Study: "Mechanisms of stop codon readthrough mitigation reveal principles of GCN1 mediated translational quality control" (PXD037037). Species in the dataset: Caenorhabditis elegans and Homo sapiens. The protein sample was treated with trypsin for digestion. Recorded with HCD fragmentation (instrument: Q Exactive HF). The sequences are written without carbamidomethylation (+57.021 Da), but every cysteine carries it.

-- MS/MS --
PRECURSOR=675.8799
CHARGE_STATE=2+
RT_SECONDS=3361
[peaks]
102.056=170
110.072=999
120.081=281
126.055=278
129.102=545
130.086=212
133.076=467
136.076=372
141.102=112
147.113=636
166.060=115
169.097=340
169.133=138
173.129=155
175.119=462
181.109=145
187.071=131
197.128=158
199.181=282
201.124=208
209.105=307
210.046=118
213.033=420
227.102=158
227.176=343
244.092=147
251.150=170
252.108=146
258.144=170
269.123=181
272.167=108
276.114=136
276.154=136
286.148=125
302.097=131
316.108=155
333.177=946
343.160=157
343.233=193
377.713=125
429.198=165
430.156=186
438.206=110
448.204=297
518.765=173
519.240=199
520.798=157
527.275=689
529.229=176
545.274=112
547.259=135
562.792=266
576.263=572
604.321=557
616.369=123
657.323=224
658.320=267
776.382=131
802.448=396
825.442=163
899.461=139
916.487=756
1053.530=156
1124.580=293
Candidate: ILAHNGEINTLR - 99%
Modified residues: none | Calculated mass: 1349.7415 Da | Error: +2.7 ppm | Backbone bonds with an ion: 6 of 11 | Protein match: glutamate synthase (NADH) (CELE_W07E11.1, K8F7V7)
Annotation: y1+ at 175.119; y5+ at 616.369; y7+ at 802.448; y8+ at 916.487; y9+ at 1053.530; y9++ at 527.275; y10+ at 1124.580; y10++ at 562.792; b2+ at 227.176; y8-NH3+ at 899.461; y9-NH3++ at 518.765; a2+ at 199.181; imm. E at 102.056; imm. H at 110.072